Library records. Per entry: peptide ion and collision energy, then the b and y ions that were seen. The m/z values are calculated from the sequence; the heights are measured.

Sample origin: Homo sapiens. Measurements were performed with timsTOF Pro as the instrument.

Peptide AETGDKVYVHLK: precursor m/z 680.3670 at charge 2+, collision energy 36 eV
397.256/100 y3;
659.388/46 y5;
701.346/45 b7;
758.456/36 y6;
864.410/9 b8;
886.551/51 y7;
963.478/16 b9;
1058.599/7 y9;
1100.537/29 b10;
1159.647/8 y10

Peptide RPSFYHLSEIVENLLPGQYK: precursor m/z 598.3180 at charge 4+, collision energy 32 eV
296.658/36 y5(2+);
394.696/51 b6(2+);
495.256/35 y4;
559.275/42 b9(2+);
592.309/70 y5;
615.817/100 b10(2+);
651.325/29 b5;
665.351/31 b11(2+);
705.393/18 y6;
729.872/37 b12(2+);
786.894/59 b13(2+);
788.384/33 b6;
843.436/39 b14(2+);
1117.542/41 b9

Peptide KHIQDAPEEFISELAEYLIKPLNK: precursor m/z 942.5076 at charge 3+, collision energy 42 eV
379.245/24 b3;
460.235/44 b8(2+);
471.293/39 y4;
507.304/35 b4;
524.757/100 b9(2+);
559.334/50 y9(2+);
594.853/53 y10(2+);
598.291/50 b10(2+);
599.388/65 y5;
622.331/46 b5;
651.395/51 y11(2+);
654.833/42 b11(2+);
693.368/18 b6;
698.349/38 b12(2+);
712.472/19 y6;
759.432/41 y13(2+);
762.870/36 b13(2+);
790.421/26 b7;
819.412/43 b14(2+);
825.556/24 y7;
854.931/27 b15(2+);
919.452/47 b16(2+);
919.463/42 b8;
988.619/15 y8;
1000.984/78 b17(2+);
1048.506/26 b9;
1067.078/52 y18(2+);
1117.662/31 y9;
1160.110/28 y20(2+);
1188.699/24 y10;
1195.574/23 b10;
1224.139/36 y21(2+);
1280.681/28 y22(2+);
1283.184/49 b22(2+);
1301.783/11 y11;
1308.658/29 b11

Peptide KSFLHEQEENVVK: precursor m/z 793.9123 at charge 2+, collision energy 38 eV
476.287/72 b4;
588.335/78 y5;
974.479/62 y8;
1111.538/46 y9;
1128.532/100 b9;
1224.622/83 y10;
1440.712/21 b12

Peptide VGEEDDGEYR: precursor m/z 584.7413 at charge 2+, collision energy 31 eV
286.140/57 b3;
524.246/100 y4;
530.209/43 b5;
639.273/61 y5;
645.236/54 b6;
754.300/43 y6;
883.343/94 y7;
994.364/22 b9;
1012.385/50 y8;
1069.407/80 y9

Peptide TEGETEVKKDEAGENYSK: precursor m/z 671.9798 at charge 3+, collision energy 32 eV
397.208/51 y3;
417.162/64 b4;
697.315/62 y6;
748.865/95 y13(2+);
799.389/84 y14(2+);
890.897/100 b16(2+);
892.421/96 y16(2+);
897.395/55 y8;
956.942/95 y17(2+);
1012.422/10 y9;
1140.517/71 y10

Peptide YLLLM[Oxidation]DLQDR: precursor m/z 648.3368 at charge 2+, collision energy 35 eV
418.204/47 y3;
531.289/67 y4;
646.315/24 y5;
793.351/57 y6;
906.435/100 y7;
1019.519/66 y8;
1132.603/43 y9

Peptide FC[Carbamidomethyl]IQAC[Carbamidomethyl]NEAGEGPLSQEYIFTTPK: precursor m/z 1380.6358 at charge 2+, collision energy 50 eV
308.106/100 b2;
345.213/68 y3;
446.261/13 y4;
593.329/52 y5;
620.286/32 b5;
706.413/27 y6;
894.360/45 b7;
1023.402/26 b8;
1094.439/61 b9;
1126.578/47 y9;
1213.610/27 y10;
1280.503/27 b11;
1480.768/22 y13

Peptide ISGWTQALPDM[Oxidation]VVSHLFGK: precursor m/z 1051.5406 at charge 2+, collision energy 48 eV
464.287/58 y4;
601.346/62 y5;
688.378/92 y6;
744.367/63 b7;
857.452/100 b8;
1033.550/63 y9;
1245.630/97 y11;
1358.714/96 y12

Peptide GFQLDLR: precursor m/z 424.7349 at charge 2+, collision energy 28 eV
288.203/53 y2;
333.156/61 b3;
403.230/100 y3;
516.314/60 y4;
644.373/100 y5

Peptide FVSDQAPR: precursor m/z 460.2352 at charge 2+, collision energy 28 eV
272.172/84 y2;
343.209/47 y3;
471.267/37 y4;
586.294/64 y5;
648.299/45 b6;
673.326/100 y6;
772.395/33 y7